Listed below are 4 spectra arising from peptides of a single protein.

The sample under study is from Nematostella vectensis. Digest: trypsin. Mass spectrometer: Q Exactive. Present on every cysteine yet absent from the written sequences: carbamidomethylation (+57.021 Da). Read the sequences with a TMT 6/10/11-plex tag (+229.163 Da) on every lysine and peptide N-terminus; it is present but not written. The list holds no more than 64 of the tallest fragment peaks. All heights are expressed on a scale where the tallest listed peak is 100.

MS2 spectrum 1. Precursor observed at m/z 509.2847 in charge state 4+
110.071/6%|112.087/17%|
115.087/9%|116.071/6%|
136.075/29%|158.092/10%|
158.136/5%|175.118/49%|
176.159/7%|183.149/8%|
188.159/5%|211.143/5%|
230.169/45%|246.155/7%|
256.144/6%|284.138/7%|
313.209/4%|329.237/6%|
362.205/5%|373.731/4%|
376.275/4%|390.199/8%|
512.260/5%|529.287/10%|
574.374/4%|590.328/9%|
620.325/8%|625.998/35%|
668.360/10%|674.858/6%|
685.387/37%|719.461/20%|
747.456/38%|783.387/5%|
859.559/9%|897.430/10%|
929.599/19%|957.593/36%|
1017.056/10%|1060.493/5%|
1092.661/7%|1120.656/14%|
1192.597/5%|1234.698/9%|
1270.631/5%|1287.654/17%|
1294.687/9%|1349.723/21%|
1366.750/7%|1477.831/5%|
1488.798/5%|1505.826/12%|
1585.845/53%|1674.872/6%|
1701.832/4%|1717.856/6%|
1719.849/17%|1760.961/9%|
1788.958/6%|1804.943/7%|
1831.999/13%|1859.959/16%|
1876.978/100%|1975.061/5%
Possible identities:
  CKPLYNDRPWAR (confidence 99%)
Annotation:
112.087 imm(R-17)
136.075 imm(Y)
158.092 y1-17
175.118 y1
183.149 PL-28 internal
211.143 PL internal
230.169 intact tag
246.155 y2
256.144 PW-28 internal
284.138 PW internal
362.205 a1
390.199 b1
512.260 y4-17
529.287 y4
668.360 y5-17
685.387 y5
719.461 a2
747.456 b2
783.387 y6-17
897.430 y7-17
929.599 a4
957.593 b4
1060.493 y8-17
1092.661 a5
1120.656 b5
1234.698 b6
1270.631 y10-17
1287.654 y10
1349.723 b7
1477.831 a8
1488.798 b8-17
1505.826 b8
1585.845 b9-17
1760.961 a10
1788.958 b10

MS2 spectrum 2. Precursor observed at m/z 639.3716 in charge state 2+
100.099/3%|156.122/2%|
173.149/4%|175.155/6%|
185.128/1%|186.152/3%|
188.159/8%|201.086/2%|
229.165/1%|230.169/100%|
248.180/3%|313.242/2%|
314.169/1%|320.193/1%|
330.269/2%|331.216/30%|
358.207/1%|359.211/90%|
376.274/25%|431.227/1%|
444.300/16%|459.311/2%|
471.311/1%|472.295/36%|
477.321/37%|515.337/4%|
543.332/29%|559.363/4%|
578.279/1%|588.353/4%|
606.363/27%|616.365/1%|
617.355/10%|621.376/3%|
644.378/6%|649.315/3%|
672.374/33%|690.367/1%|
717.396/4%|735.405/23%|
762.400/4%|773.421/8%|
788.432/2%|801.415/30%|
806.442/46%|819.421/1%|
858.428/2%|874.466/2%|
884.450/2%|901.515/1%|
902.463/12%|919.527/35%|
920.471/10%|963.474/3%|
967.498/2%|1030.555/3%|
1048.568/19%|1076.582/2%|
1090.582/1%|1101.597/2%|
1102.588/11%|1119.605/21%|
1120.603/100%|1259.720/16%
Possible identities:
  EIAEETK (confidence 99%)
Annotation:
185.128 IA internal
201.086 AE internal
230.169 intact tag
314.169 IAE internal
331.216 a1
359.211 b1
376.274 y1
444.300 a2
459.311 y2-18
472.295 b2
477.321 y2
515.337 a3
543.332 b3
588.353 y3-18
606.363 y3
644.378 a4
672.374 b4
717.396 y4-18
735.405 y4
773.421 a5
788.432 y5-18
801.415 b5
806.442 y5
874.466 a6
884.450 b6-18
901.515 y6-18
902.463 b6
919.527 y6

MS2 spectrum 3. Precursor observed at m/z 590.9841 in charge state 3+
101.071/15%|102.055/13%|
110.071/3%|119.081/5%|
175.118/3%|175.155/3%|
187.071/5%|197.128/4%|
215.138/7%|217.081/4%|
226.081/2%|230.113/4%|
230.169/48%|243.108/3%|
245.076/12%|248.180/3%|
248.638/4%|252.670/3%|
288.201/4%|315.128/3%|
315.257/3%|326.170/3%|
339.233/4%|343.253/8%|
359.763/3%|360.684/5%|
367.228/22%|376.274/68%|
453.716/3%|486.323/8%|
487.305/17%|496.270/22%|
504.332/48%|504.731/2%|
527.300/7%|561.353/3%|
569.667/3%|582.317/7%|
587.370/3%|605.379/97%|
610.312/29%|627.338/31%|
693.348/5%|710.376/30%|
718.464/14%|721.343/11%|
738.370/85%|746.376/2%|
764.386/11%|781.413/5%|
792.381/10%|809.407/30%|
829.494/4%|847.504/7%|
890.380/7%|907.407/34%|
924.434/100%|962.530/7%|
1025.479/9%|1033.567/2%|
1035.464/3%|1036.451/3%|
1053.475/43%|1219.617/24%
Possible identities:
  HENQADEITQK (confidence 99%)
Annotation:
101.071 imm(Q)
102.055 imm(E)
110.071 imm(H)
187.071 AD internal
197.128 IT-18 internal
215.138 IT internal
217.081 DE-28 internal
230.113 TQ internal
230.169 intact tag
243.108 NQ internal
245.076 DE internal
248.638 b2^2
252.670 y2^2
315.128 QAD internal
339.233 a1
360.684 b4-18^2
367.228 b1
376.274 y1
453.716 b6-18^2
486.323 y2-18
487.305 y2-17
496.270 b2
504.332 y2
582.317 a3
587.370 y3-18
605.379 y3
610.312 b3
710.376 a4
718.464 y4
721.343 b4-17
738.370 b4
781.413 a5
792.381 b5-17
809.407 b5
829.494 y5-18
847.504 y5
907.407 b6-17
924.434 b6
962.530 y6
1025.479 a7
1033.567 y7
1035.464 b7-18
1036.451 b7-17
1053.475 b7

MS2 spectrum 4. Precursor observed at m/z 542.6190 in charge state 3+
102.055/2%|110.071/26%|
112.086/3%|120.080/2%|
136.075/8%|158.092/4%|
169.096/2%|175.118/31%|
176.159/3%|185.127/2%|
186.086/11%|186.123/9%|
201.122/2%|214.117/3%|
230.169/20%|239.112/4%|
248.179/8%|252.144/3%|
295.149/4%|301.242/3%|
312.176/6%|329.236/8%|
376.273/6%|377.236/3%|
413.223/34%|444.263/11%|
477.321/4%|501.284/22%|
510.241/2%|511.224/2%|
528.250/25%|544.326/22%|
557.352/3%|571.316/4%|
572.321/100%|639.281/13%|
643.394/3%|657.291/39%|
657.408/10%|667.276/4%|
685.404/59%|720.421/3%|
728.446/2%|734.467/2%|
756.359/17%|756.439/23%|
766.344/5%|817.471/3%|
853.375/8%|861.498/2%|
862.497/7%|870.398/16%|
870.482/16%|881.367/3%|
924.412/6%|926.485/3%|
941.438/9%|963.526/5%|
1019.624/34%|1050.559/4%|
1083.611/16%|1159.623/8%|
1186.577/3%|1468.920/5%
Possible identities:
  VDGALANVEDTHR (confidence 99%)
Annotation:
102.055 imm(E)
110.071 imm(H)
112.086 imm(R-17)
158.092 y1-17
175.118 y1
185.127 AL internal
186.086 AN internal
186.123 NV-28 internal
214.117 NV internal
230.169 intact tag
239.112 TH internal
295.149 y2-17
301.242 a1
312.176 y2
329.236 b1
413.223 y3
444.263 b2
501.284 b3
510.241 y4-18
511.224 y4-17
528.250 y4
544.326 a4
572.321 b4
639.281 y5-18
657.291 y5
657.408 a5
685.404 b5
728.446 a6
756.359 y6
756.439 b6
853.375 y7-17
870.398 y7
870.482 b7
924.412 y8-17
941.438 y8

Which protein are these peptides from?
Laminin subunit gamma-1 (NEMVEDRAFT_v1g119462, A7SIF3).